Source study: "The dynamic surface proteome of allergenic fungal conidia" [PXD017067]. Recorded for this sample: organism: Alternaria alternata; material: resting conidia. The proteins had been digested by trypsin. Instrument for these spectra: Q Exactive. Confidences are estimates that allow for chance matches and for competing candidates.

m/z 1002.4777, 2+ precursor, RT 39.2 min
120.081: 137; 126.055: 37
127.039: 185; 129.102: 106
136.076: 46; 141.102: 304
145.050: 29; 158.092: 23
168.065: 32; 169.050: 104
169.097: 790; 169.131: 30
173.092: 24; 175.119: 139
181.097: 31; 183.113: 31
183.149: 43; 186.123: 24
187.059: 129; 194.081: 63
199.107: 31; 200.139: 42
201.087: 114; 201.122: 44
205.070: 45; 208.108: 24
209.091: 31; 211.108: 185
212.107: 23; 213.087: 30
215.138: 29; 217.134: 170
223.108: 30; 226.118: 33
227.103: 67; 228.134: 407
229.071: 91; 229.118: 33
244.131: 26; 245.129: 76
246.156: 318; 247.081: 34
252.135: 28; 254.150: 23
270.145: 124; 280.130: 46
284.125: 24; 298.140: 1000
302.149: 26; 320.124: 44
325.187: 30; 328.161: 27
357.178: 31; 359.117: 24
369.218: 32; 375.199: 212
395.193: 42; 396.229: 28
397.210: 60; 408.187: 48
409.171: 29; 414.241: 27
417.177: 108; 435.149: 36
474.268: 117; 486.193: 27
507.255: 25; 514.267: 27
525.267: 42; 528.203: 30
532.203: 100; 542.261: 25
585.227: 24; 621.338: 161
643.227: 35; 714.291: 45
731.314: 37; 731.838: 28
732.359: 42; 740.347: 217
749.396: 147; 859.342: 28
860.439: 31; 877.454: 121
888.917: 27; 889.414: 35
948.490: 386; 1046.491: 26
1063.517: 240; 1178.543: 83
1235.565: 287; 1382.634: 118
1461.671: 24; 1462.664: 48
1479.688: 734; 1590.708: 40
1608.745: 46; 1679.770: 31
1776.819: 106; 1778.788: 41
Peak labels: y1 +R 175.12; y2 +A 246.16; y3 +E 375.20; y4 +V 474.27; y5 +F 621.34; y6 +Q 749.40; y7 +Q 877.45; y8 +A 948.49; y9 +D 1063.52; y10 +D 1178.54; y11 +G 1235.57; y12 +F 1382.63; y13 +P 1479.69; y13++ 740.35; y15 +AE 1679.77; y16 +P 1776.82; y16++ 888.92; b2 +VQ 228.13; b3 +P 325.19; b4 +A 396.23; b5 +E 525.27; y1-NH3 158.09; y9-NH3 1046.49; y13-H2O 1461.67; y13-NH3 1462.66; y13-NH3++ 731.84; y14-H2O 1590.71; b2-NH3 211.11; b5-H2O 507.26; a2 200.14; internal PA-CO 141.10; internal PA 169.10; internal AE-CO 173.09; internal EP-CO 199.11; internal AE 201.09; internal VE-CO 201.12; internal EP-H2O 209.09; internal PF-CO 217.13; internal QP 226.12; internal EP 227.10; internal VE 229.12; internal PF 245.13; internal PAE-H2O 280.13; internal PAE 298.14; internal PFG 302.15; internal FGD 320.12; internal AQQ 328.16; internal PAEP 395.19; internal PFGD 417.18; internal FGDD 435.15; internal PFGDD 532.20; internal PAEPF 542.26; Imm-F 120.08; y16++ iso1 889.41
Best hit: VQPAEPFGDDAQQFVEAR - 99%
Chemical formula: C88H130N24O30
Precursor mass error: +1.2 ppm
Explained intensity: 79%
Bonds covered: 16 of 17
Neutral mass: 2002.941 Da